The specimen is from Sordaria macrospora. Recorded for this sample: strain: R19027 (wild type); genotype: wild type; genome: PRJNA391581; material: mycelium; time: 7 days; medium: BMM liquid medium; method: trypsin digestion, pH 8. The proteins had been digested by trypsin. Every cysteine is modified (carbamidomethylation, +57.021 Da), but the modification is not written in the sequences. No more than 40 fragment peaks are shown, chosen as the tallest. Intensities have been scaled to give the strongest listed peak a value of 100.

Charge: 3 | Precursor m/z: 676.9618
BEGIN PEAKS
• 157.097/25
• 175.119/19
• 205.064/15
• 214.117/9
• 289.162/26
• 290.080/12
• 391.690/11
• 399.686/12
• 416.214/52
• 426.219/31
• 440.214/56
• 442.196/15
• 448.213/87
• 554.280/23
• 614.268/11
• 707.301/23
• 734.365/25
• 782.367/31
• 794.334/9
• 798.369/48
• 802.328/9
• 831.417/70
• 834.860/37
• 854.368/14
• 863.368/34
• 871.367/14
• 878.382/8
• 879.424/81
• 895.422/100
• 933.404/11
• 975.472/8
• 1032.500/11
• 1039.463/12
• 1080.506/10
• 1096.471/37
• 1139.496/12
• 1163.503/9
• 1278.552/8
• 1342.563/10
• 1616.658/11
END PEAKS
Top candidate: VGM(ox)GPSAADM(ox)GGSPPMQHNR
Posterior probability: 0.75
Next best: VGM(ox)GPSAADMGGSPPM(ox)QHNR (prob. 0.25)
Source protein: Chitin biosynthesis protein CHS5 (SMACR_05204, A0A8S8ZQU9) | Precursor neutral mass: 2027.864 Da
Explained peaks, assuming the first: 157.097 [b2], 175.119 [y1], 205.064 [internal GM(ox)], 289.162 [y2], 391.690 [y6(2+)], 426.219 [y3], 440.214 [y7(2+)], 554.280 [y4], 614.268 [y11(2+)], 707.301 [y13(2+)], 782.367 [y6], 802.328 [b9], 834.860 [y16(2+)], 854.368 [y17-H2O(2+)], 863.368 [y17(2+)], 879.424 [y7], 1080.506 [y10], 1342.563 [y12]